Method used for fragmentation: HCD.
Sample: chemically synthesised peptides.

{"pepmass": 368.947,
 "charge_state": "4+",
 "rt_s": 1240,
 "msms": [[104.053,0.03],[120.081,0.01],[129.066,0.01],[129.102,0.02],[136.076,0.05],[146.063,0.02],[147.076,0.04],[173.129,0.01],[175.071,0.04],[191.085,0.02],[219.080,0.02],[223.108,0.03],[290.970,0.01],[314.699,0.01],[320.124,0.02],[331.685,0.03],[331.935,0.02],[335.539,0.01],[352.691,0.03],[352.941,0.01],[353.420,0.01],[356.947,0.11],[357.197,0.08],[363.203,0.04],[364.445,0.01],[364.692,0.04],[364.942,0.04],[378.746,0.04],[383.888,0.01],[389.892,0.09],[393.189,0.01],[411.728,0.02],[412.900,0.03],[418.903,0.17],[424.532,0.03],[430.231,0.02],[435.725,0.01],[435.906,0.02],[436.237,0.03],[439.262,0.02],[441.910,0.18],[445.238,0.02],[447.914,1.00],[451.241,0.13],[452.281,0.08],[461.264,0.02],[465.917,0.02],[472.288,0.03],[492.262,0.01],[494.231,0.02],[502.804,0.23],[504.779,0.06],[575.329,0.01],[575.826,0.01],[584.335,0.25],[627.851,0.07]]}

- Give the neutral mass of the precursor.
  First m/z − 1.00728, then × 4: 1471.759 Da.

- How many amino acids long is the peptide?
  12 residues.

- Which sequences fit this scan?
  MSSYTFKRPVTR (confidence 99%)

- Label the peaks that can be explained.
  {"M immonium": 104.053, "F immonium": 120.081, "Y immonium": 136.076, "internal SS-28": 147.076, "internal SS": 175.071, "a2": 191.085, "b2": 219.080, "y5^2": 314.699, "y8^3": 335.539, "precursor-18^4": 364.445, "precursor-17^4": 364.692, "precursor-17^4 isotope": 364.942, "y6^2": 378.746, "y9^3": 389.892, "y10^3": 418.903, "y11^3": 447.914, "y7^2": 452.281, "y4": 472.288, "y8^2": 502.804, "y9-18^2": 575.329, "y9-17^2": 575.826, "y9^2": 584.335, "y10^2": 627.851}

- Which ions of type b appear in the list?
  b2.

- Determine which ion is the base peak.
  m/z 447.914 is identified as y11^3, representing the last 11 residues (SSYTFKRPVTR), charge 3+.